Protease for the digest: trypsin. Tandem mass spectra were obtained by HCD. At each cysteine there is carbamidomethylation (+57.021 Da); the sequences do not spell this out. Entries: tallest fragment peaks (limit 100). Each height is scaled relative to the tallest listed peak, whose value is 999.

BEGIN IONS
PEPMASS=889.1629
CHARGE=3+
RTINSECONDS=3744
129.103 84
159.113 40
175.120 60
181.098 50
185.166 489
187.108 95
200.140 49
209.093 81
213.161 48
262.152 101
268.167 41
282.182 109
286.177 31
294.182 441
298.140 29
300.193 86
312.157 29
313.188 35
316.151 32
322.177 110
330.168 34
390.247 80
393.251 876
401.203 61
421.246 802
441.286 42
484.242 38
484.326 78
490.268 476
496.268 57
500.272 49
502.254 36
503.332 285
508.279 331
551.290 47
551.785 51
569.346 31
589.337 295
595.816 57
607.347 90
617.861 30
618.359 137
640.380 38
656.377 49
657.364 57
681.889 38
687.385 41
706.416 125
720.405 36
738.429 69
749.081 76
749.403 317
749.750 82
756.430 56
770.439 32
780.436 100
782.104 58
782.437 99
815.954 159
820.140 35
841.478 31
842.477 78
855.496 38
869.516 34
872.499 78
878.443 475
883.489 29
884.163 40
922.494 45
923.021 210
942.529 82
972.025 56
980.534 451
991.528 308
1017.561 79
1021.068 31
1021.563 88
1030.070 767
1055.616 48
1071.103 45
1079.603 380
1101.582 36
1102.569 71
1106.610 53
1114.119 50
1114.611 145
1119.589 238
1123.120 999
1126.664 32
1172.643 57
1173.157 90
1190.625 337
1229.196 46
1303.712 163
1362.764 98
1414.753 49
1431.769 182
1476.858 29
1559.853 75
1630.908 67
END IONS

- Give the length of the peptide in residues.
  Residues: 24.

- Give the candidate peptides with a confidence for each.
  #1 (pyro)-QPLVSVVDTIAKQLAQIEMDLKSR [99%]

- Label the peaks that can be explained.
  159.113 is internal VS-CO, 175.120 is y1, 181.098 is a2, 185.166 is internal LV-CO, 187.108 is internal VS, 200.140 is internal AK, 209.093 is b2, 213.161 is internal LV, 262.152 is y2, 268.167 is internal VSV-H2O, 282.182 is internal LVS-H2O, 286.177 is internal VSV, 294.182 is a3, 298.140 is internal VDT-H2O, 300.193 is internal LVS, 312.157 is internal DTI-H2O, 313.188 is internal QLA, 316.151 is internal VDT, 322.177 is b3, 330.168 is internal DTI, 390.247 is y3, 393.251 is a4, 401.203 is internal SVVD, 421.246 is b4, 441.286 is internal IAKQ, 490.268 is b5-H2O, 496.268 is y8(2+), 503.332 is y4, 508.279 is b5, 551.290 is y9-H2O(2+), 551.785 is y9-NH3(2+), 589.337 is b6-H2O, 595.816 is y10(2+), 607.347 is b6, 617.861 is b12(2+), 618.359 is y5, 681.889 is b13(2+), 706.416 is b7, 738.429 is b14(2+), 749.403 is y6, 780.436 is y13(2+), 782.104 is y21(3+), 782.437 is y21(3+) M+1, 815.954 is y14(2+), 872.499 is y15(2+), 878.443 is y7, 883.489 is prec-NH3(3+), 922.494 is b9, 923.021 is y16(2+), 972.025 is y17-NH3(2+), 980.534 is y17(2+), 991.528 is y8, 1017.561 is b10-H2O, 1021.068 is y18-H2O(2+), 1021.563 is y18-NH3(2+), 1030.070 is y18(2+), 1079.603 is y19(2+), 1101.582 is y9-H2O, 1102.569 is y9-NH3, 1106.610 is b11, 1114.119 is y20-H2O(2+), 1114.611 is y20-NH3(2+), 1119.589 is y9, 1123.120 is y20(2+), 1190.625 is y10, 1229.196 is y22(2+), 1303.712 is y11, 1362.764 is b13, 1414.753 is y12-NH3, 1431.769 is y12, 1559.853 is y13, 1630.908 is y14